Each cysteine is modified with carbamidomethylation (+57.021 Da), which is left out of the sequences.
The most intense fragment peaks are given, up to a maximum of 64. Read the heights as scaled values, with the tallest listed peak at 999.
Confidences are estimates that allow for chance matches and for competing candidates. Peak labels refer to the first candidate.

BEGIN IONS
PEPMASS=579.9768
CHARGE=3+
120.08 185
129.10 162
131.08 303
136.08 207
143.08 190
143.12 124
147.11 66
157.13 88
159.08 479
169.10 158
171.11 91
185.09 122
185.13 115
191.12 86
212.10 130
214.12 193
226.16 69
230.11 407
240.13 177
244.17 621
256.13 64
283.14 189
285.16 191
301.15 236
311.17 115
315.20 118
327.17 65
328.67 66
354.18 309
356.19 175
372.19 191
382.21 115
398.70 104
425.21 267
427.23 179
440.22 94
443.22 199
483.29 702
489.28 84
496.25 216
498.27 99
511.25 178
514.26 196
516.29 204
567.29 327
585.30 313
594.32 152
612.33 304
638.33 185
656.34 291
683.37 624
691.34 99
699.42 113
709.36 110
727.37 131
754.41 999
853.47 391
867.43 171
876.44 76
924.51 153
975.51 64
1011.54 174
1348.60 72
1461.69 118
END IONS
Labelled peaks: y1 (147.11); y2 (244.17); y3 (315.20); y5 (483.29); y6 (612.33); y7 (683.37); y8 (754.41); y9 (853.47); y10 (924.51); y11 (1011.54); b2 (159.08); b3 (230.11); b4 (301.15); b5 (372.19); b6 (443.22); b7 (514.26); b8 (585.30); b9 (656.34); b10 (727.37); y1-H2O (129.10); y2-H2O (226.16); y6-H2O (594.32); b3-H2O (212.10); b4-H2O (283.14); b5-H2O (354.18); b6-H2O (425.21); b7-H2O (496.25); b8-H2O (567.29); b9-H2O (638.33); b10-H2O (709.36); b12-H2O (867.43); a2 (131.08); int. AA (143.08); int. AV-CO (143.12); int. PA (169.10); int. AV (171.11); int. AAA (214.12); int. PAA (240.13); int. AAAA (285.16)
Possible peptides:
1. SAAAAAAAAASAVAAEPAAPK	0.99
Modifications: none
Precursor mass error: +1.6 ppm
Matched intensity: 78%
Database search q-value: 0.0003
Protein match: Small ribosomal subunit protein uS5 (NEMVEDRAFT_v1g178799, A7RJJ7)
Species: Nematostella vectensis
Residues whose order the peaks leave open: S1-A2, P17-A18

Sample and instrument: The sample was taken from Nematostella vectensis. Proteins were cut into peptides with trypsin. The instrument was Q Exactive. Fragment m/z values are singly charged equivalents where a charge could be assigned, and as recorded otherwise.